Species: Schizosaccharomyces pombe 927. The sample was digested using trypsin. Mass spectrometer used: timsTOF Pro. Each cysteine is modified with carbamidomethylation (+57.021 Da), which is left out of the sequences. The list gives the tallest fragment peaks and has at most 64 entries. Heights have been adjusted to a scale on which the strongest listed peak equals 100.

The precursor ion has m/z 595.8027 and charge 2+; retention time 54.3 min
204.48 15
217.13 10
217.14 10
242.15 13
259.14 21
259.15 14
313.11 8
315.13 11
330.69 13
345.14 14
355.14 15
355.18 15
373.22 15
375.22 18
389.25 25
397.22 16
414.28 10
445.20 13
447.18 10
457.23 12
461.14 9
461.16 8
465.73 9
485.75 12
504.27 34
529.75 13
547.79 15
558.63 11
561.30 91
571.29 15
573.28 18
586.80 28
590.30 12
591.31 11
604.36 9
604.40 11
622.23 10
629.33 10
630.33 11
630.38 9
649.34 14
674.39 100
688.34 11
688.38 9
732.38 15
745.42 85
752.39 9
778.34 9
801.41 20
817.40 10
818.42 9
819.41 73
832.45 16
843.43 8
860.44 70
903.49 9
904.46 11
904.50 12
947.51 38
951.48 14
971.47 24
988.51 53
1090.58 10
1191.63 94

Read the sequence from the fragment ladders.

Since the precursor at m/z 595.8027 has charge 2+, its neutral mass is 1189.591 Da.

Starting from water plus a proton (19.018), the y series reads from the C-terminus:
y ion 389.25: +370.23 = unidentified residues
y ion 504.27: +115.02 = D
y ion 561.30: +57.03 = G
y ion 674.39: +113.09 = L/I
y ion 745.42: +71.03 = A
y ion 860.44: +115.02 = D
y ion 988.51: +128.07 = Q
From the end of the y ladder to the whole peptide (MH+): 202.09 = a gap that fits A + M, or T + T (order open)

The steps fix [202.09]QDALGD[370.23], where a mass stands for residues that they leave open. Any L could be I.

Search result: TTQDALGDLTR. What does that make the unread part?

202.09 = TT (calculated 202.095)
370.23 = LTR (calculated 370.233)
Peptide mass: 1189.594 Da (calculated).

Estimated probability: 99%
Peaks accounted for: 259.14 = y2-NH3 | 345.14 = TQD internal | 373.22 = y7++ | 389.25 = y3 | 485.75 = y9-H2O++ | 504.27 = y4 | 561.30 = y5 | 586.80 = p-H2O++ | 674.39 = y6 | 745.42 = y7 | 843.43 = y8-NH3 | 860.44 = y8 | 971.47 = y9-NH3 | 988.51 = y9